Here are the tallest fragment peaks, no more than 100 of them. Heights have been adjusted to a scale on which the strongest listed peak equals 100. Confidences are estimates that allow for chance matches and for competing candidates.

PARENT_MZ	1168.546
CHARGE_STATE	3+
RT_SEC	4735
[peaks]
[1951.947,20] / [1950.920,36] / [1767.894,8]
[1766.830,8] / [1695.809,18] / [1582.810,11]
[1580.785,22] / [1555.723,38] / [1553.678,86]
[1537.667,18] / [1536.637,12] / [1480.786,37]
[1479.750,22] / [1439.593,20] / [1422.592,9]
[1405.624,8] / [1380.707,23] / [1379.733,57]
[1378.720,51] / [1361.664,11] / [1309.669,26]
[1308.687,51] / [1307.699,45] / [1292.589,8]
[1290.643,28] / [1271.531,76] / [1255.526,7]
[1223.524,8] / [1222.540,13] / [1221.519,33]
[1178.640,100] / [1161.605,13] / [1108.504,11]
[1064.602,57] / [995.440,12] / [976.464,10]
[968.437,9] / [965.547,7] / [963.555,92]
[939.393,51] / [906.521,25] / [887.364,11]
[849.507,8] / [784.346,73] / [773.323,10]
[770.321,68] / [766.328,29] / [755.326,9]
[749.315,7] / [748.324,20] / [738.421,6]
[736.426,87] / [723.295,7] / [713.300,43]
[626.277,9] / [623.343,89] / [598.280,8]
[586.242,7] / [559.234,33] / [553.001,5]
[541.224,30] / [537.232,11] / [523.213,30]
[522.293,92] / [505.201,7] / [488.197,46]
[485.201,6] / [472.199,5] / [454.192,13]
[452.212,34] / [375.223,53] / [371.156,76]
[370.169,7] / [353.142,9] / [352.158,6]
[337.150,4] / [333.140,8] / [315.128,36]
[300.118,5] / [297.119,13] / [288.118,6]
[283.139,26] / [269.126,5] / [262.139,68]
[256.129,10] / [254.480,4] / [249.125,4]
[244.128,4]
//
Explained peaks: 262.14 [y2 +DK] | 375.22 [y3 +L] | 522.29 [y4 +F] | 623.34 [y5 +T] | 736.43 [y6 +L] | 849.51 [y7 +I] | 906.52 [y8 +G] | 963.56 [y9 +G] | 1064.60 [y10 +T] | 1178.64 [y11 +N] | 1307.70 [y12 +E] | 1378.72 [y13 +A] | 1479.75 [y14 +T] | 1580.79 [y15 +T] | 333.14 [b4] | 559.23 [b6 +PE] | 784.35 [b8 +PQ] | 968.44 [b10 +PS] | 1271.53 [b13 +STD] | 1553.68 [b16 +PAN] | 244.13 [y2-H2O] | 1161.61 [y11-NH3] | 1290.64 [y12-NH3] | 315.13 [b4-H2O] | 541.22 [b6-H2O] | 766.33 [b8-H2O] | 1422.59 [b15-NH3] | 1536.64 [b16-NH3] | 249.13 [int. TF] | 256.13 [int. PSA] | 283.14 [int. PAN] | 288.12 [int. ADT] | 370.17 [int. ANPS] | 371.16 [int. PSAD] | 452.21 [int. PEPQ] | 488.20 [int. PSSTD] | 598.28 [int. PQPSST] | 1379.73 [y13 isotope]
Top candidate: GSSTPEPQPSSTDPANPSADTTAENTGGILTFLDK
Confidence in the match: 99%
Molecular formula: C147H231N39O60 | Bonds covered: 20 of 34 | Species: Sordaria macrospora | Precursor neutral mass: 3502.616 Da | Order not shown by the fragments: G1-T4, P5-E6, P7-Q8, P9-S10, S11-D13, P14-N16, P17-D20, D34-K35

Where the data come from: Taxon: Sordaria macrospora. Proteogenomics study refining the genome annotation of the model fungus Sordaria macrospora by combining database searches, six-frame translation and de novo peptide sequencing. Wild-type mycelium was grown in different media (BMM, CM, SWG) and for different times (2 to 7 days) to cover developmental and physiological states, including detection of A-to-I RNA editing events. Conditions of this sample: strain: R19027 (wild type); genotype: wild type; genome: PRJNA391581; material: mycelium; time: 7 days; medium: BMM liquid medium; method: trypsin digestion, pH 8. Proteins were proteolysed with trypsin.